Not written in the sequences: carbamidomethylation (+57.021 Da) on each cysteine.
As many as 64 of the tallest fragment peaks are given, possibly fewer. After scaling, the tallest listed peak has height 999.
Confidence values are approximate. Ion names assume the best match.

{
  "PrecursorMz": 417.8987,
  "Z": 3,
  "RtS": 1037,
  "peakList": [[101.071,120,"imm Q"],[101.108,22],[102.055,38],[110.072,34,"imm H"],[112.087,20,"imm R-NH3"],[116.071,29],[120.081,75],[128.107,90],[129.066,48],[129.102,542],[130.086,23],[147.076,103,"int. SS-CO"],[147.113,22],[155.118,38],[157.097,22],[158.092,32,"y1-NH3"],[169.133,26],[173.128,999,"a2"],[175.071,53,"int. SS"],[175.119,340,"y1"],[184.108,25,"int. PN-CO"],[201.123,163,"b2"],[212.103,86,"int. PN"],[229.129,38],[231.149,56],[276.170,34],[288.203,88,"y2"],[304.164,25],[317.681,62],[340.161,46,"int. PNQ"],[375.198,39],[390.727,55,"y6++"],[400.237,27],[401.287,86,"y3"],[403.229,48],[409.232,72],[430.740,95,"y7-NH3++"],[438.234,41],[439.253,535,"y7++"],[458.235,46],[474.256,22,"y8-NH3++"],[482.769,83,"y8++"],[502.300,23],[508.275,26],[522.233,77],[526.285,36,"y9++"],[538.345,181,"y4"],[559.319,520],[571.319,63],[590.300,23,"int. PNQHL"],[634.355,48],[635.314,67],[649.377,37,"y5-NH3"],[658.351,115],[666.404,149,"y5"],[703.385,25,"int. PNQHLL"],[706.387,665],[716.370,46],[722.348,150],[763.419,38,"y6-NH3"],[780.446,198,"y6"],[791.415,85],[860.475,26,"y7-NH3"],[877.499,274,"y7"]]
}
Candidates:
1) TVSSPNQHLLR 99%
PTMs: none | Error: +0.9 ppm | Intensity explained: 54% | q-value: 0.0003 | Taxon: Homo sapiens | Order taken from the database: T1-V2
Likely interfering peptide: ISIM(+15.99)AER (2+), giving y3 375.198, y4 522.233, y5 635.314, y6 722.348

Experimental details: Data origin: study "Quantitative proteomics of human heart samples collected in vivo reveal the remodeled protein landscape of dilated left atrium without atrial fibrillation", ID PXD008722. The sample was prepared from Homo sapiens. The sample: material: right atrium biopsy; clinical group: mitral valve regurgitation; fraction: 10. Enzymatic digestion was performed using trypsin. Precursors were fragmented using HCD; instrument: Q Exactive.